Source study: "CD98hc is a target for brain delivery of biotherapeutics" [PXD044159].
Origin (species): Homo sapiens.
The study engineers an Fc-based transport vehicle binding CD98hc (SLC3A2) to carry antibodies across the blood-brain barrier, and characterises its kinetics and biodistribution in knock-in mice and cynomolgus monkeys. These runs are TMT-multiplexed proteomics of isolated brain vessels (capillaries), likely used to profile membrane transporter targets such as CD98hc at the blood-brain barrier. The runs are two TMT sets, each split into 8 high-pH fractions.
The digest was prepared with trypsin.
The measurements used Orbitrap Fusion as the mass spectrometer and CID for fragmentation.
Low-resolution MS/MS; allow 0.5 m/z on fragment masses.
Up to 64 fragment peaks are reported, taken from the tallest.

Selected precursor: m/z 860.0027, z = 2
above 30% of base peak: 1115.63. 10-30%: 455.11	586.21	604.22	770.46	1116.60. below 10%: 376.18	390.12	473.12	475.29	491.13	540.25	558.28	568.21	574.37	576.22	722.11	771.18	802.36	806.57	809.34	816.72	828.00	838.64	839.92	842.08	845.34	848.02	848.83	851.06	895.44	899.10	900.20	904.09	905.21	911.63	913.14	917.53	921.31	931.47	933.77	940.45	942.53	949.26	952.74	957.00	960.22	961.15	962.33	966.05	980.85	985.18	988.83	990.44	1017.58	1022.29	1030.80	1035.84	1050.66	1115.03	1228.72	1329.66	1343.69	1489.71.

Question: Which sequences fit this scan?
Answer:
1) EM(ox)LTLPTFPVVVK(tmt)	99%

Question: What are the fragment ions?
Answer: 376.18: y1; 390.12: b3; 473.12: b4-H2O; 475.29: y2; 491.13: b4; 558.28: y8(2+); 574.37: y3; 576.22: a5; 586.21: b5-H2O; 604.22: b5; 770.46: y5; 802.36: b7; 851.06: p-H2O(2+); 917.53: y6; 931.47: b8-H2O; 1115.63: y8; 1116.60: y8 isotope; 1228.72: y9; 1343.69: b12

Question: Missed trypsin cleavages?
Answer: No missed sites.

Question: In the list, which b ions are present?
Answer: b3, b4, b5, b7 and b12.

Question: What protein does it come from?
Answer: Synapsin-2 (SYN2, Q92777), residues 257 to 269.